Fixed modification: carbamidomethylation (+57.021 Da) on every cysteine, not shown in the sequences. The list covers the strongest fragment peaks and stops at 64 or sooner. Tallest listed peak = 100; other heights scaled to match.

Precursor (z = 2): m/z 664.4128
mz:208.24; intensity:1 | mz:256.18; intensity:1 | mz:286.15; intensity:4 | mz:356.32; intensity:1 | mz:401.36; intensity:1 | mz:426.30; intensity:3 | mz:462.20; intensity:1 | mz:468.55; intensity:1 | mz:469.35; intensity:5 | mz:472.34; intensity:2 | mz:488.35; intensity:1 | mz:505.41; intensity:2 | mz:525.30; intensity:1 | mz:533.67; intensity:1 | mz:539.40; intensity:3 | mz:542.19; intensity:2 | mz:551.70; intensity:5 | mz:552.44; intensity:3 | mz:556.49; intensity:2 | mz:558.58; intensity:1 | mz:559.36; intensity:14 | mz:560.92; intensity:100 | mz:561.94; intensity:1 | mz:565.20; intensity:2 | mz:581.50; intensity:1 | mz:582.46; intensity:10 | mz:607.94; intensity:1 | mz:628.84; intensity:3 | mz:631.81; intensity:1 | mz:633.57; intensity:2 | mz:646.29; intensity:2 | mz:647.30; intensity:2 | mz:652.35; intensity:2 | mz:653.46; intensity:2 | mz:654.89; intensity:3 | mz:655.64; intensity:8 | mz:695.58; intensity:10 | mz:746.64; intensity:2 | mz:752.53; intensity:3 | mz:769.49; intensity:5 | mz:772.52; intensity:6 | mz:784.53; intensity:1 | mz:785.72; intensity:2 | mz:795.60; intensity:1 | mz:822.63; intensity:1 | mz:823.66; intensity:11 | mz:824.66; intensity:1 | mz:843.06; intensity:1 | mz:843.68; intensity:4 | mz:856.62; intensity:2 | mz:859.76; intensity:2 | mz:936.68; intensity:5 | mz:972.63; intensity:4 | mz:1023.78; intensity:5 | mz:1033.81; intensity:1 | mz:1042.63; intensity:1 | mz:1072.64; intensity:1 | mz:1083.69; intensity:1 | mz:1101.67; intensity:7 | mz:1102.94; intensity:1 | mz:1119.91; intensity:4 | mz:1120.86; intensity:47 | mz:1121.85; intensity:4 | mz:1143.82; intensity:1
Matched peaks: y(4) 469.35, y(10)^2 560.92, y(5) 582.46, b(6) 633.57, prec-H2O^2 655.64, y(6) 695.58, b(7) 746.64, y(7) 823.66, y(7) M+1 824.66, y(8) 936.68, y(9) 1023.78, y(10) 1120.86, y(10) M+1 1121.85
Candidates:
  AK[+8.0142]PSLQIINVAR[+10.0083] (prob. 99%)
Modifications: a heavy SILAC label on K2 and a heavy SILAC label on R12
Share of listed intensity explained: 63%
Protein match: D-3-phosphoglycerate dehydrogenase (serA, A0A0H3KDB7)
Protein positions: 223-234
Protein's organism: Staphylococcus aureus
Measured neutral mass: 1326.811 Da

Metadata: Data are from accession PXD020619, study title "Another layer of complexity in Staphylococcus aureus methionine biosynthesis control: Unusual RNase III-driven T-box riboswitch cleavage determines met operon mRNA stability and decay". Sample species: Staphylococcus aureus subsp. aureus str. Newman. Enzymatic digestion was performed using trypsin. Fragment ions were generated by CID. Fragment m/z values are accurate only to about 0.5.